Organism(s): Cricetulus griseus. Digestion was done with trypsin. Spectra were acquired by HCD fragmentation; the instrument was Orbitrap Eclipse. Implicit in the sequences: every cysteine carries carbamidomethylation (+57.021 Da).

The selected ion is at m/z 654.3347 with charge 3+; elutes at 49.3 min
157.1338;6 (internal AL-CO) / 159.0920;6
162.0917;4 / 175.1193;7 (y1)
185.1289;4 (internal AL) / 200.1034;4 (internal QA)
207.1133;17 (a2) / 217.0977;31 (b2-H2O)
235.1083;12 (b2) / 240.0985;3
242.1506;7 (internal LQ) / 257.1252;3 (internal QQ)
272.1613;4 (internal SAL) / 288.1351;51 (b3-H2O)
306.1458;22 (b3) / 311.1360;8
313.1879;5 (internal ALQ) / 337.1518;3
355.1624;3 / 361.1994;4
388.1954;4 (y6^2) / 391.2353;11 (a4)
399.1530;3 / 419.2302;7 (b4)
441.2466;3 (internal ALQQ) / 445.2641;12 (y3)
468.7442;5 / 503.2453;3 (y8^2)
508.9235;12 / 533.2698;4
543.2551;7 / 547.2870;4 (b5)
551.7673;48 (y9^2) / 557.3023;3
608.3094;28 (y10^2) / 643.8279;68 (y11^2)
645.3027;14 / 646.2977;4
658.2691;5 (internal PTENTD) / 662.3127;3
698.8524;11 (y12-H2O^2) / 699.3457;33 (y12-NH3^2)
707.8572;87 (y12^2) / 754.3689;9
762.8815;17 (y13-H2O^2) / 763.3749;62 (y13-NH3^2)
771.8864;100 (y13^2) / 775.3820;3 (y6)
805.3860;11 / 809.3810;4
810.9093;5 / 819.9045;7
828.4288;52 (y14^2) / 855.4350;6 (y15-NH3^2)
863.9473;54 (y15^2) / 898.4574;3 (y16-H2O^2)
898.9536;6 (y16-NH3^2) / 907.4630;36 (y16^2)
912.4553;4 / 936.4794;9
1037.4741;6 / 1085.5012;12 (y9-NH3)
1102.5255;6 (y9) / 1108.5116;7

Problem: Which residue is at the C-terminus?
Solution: Arginine (R)

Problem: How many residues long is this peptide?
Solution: Length: 17 residues.

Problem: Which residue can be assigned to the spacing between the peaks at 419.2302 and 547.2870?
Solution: Gap of 128.0568 observed, consistent with residue mass 128.0586 for glutamine (Q).

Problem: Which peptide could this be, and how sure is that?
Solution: FSALQQALPTENTDNRR, probability 0.99

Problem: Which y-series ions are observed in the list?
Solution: y1, y3, y6, y8, y9, y10, y11, y12, y13, y14, y15 and y16.